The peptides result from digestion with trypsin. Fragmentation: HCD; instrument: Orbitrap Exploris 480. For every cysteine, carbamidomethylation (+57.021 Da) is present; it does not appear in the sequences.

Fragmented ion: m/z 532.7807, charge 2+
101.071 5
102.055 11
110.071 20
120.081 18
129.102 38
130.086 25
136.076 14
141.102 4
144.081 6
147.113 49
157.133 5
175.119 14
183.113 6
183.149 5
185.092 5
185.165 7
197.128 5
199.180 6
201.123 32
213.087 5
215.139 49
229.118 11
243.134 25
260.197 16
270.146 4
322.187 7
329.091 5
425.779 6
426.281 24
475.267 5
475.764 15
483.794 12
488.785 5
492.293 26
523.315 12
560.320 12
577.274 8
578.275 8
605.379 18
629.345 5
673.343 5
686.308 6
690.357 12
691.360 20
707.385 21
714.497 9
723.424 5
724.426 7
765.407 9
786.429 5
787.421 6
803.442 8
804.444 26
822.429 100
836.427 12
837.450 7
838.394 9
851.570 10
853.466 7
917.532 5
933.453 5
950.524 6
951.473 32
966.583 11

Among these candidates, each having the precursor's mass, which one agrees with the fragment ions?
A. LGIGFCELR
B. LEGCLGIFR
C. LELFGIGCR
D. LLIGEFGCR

LEGCLGIFR (B). Ion types: b and y; matched: 3 for A, 8 for B, 4 for C and 3 for D.

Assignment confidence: almost certain, 99%
What each peak is:
| m/z | ion |
|---|---|
| 102.055 | Imm-E |
| 120.081 | Imm-F |
| 175.119 | y1 |
| 215.139 | a2 |
| 243.134 | b2 |
| 322.187 | y2 |
| 475.267 | y4-17 |
| 492.293 | y4 |
| 605.379 | y5 |
| 765.407 | y6 |
| 822.429 | y7 |
| 933.453 | y8-18 |
| 951.473 | y8 |